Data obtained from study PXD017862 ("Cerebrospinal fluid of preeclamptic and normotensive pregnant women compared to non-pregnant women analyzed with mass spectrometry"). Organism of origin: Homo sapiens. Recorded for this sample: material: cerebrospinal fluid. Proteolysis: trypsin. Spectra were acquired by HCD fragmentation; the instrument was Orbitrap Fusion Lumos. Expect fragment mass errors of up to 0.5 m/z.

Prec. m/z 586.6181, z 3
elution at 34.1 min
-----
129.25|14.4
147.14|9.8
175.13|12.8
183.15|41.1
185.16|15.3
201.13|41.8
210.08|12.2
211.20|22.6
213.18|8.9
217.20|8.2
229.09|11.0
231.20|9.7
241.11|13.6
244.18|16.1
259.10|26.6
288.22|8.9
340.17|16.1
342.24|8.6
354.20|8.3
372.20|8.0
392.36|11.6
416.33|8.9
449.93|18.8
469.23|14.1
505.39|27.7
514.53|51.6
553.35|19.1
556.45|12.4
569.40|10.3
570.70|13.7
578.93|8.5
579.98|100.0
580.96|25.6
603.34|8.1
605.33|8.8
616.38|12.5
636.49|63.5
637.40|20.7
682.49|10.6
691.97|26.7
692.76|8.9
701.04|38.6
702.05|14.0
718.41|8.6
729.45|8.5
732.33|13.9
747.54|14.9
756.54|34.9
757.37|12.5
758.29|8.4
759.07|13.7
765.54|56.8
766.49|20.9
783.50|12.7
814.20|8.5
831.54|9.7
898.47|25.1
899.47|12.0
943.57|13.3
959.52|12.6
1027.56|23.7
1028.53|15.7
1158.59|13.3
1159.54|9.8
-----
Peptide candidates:
  EVEELMEDTQ(deam)HKLR, 98%
Modified residues: deamidation on Q10; Calculated mass: 1756.8302 Da; Precursor mass error: +1.3 ppm; Intensity explained: 55%; Backbone bonds with an ion: 12 of 13; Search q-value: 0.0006; Protein's organism: Homo sapiens; Observed mass: 1756.832 Da; Residues whose order the peaks leave open: E1-V2
Fragment assignments:
ion	m/z
y1	175.13
a2	201.13
b2-H2O	211.20
b2	229.09
y2	288.22
b3-H2O	340.17
y6²⁺	392.36
y3	416.33
y7²⁺	449.93
b4-H2O	469.23
y8²⁺	514.53
y4	553.35
y9²⁺	579.98
b10²⁺	603.34
y10²⁺	636.49
y5	682.49
y11²⁺	701.04
y12-H2O²⁺	756.54
y12²⁺	765.54
y6	783.50
y7	898.47
y7 iso1	899.47
y8	1027.56
y8 iso1	1028.53
y9	1158.59
y9 iso1	1159.54